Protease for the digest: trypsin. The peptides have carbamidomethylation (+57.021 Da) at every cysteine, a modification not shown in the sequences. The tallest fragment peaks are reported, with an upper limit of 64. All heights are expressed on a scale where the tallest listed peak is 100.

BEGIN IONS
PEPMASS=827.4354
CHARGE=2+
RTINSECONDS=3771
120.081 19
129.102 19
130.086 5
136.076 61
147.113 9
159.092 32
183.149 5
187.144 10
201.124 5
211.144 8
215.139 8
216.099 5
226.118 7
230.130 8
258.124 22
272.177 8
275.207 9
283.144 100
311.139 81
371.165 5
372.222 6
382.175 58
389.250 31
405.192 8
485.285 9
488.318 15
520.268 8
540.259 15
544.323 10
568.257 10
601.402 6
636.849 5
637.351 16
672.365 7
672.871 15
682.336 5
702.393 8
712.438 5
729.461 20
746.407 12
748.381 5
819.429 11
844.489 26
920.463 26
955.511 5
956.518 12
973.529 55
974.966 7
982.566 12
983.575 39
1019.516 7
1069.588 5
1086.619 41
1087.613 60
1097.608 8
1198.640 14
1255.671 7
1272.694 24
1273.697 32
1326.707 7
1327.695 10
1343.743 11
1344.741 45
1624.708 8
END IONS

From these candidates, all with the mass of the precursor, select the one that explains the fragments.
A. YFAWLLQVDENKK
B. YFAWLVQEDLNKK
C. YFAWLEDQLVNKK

C

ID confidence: confident, 99%
Assignments: y1 (147.11), y2 (275.21), y3 (389.25), y4 (488.32), y5 (601.40), y6 (729.46), y7 (844.49), y8 (973.53), y9 (1086.62), y10 (1272.69), y10(2+) (636.85), y11(2+) (672.37), b2 (311.14), b3 (382.18), b4 (568.26), y1-H2O (129.10), y1-NH3 (130.09), y3-NH3 (372.22), y6-NH3 (712.44), y8-H2O (955.51), y9-NH3 (1069.59), y10-NH3 (1255.67), y11-NH3 (1326.71), a2 (283.14), a4 (540.26), int(AW-CO) (230.13), int(AW) (258.12), int(FAW) (405.19), immonium F (120.08), immonium Y (136.08), immonium W (159.09), y10 isotope (1273.70)